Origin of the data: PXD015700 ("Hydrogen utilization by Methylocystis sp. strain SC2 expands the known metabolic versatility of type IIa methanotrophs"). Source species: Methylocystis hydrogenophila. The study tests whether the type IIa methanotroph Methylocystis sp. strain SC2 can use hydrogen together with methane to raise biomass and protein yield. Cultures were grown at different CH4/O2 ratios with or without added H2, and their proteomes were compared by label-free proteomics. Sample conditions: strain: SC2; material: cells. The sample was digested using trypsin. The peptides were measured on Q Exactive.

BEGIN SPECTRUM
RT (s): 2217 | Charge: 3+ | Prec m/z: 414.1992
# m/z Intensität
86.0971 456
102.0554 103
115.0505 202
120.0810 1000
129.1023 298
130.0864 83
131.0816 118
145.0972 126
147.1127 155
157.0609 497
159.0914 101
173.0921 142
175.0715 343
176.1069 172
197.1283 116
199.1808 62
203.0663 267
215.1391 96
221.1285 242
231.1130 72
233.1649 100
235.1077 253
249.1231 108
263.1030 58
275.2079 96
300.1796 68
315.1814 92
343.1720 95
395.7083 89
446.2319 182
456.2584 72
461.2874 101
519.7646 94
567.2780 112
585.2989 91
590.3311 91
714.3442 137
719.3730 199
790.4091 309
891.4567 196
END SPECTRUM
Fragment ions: nothing assigned
Rank 1: no confident match